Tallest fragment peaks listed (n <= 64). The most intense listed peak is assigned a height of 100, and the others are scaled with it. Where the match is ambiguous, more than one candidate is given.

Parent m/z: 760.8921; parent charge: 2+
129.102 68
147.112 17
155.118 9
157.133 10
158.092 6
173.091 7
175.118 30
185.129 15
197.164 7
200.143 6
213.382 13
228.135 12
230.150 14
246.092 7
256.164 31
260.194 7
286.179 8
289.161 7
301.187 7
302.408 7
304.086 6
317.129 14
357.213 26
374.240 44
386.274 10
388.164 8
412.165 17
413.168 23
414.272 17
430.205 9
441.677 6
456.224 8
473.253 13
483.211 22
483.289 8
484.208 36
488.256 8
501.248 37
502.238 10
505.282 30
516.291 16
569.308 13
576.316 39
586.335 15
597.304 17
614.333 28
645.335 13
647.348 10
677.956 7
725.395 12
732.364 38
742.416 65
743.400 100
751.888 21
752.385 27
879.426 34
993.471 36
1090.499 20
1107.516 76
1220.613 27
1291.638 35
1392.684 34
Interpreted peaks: y9 1107.52, y6 732.36, y8 993.47, y11 1291.64, y7 879.43, y12 1392.68, y1 175.12, parent-NH3++ 752.39, y10 1220.61, parent-H2O++ 751.89, y9-NH3 1090.50, b4 414.27, y4 516.29, b2 230.15, y5 645.34, a4 386.27, b3 301.19, y1-NH3 158.09
Candidate: KTAINNFSENNIR, confident
PTMs: none
Cleavages seen: 10 of 12
Observed mass: 1519.770 Da

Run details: The sample comes from Maribacter sp. MAR_2009_72. Experimental condition: strain: MAR_2009_72 (DSM 29384); material: cells; medium: HaHa_100V with 0.3 g/L casamino acids; treatment: galactose; dose: 2 g/L; time: harvest at OD600 0.25. Protein digestion was performed with trypsin. Peptides were fragmented with HCD and the spectra were recorded on Q Exactive HF.